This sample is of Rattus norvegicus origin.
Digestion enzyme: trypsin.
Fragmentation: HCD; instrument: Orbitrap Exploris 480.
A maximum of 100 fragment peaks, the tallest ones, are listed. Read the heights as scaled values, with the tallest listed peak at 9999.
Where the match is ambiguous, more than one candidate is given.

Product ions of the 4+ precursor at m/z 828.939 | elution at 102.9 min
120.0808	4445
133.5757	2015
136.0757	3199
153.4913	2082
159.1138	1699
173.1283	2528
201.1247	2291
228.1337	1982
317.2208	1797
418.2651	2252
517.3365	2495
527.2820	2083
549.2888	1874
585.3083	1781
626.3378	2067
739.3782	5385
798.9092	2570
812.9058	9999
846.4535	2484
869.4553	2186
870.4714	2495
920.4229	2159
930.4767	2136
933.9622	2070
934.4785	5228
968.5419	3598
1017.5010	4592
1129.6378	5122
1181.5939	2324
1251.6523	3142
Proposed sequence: TKQFAPIH[Carbamidomethyl]AEAPEFIEMSVEQEILVTGIK
How sure: speculative, 15%
Other candidates: TK[Carbamidomethyl]QFAPIHAEAPEFIEMSVEQEILVTGIK, speculative, 10%
Marked peaks for the first candidate: 812.9058 [b(14)^2+]; 739.3782 [b(13)^2+]; 1129.6378 [y(10)]; 120.0808 [F immonium]; 1251.6523 [b(11)]; 517.3365 [y(5)]; 201.1247 [y(4)-NH3^2+]; 418.2651 [y(4)]; 869.4553 [b(15)^2+]; 933.9622 [b(16)^2+]; 626.3378 [b(11)^2+]; 317.2208 [y(3)]; 159.1138 [y(3)^2+]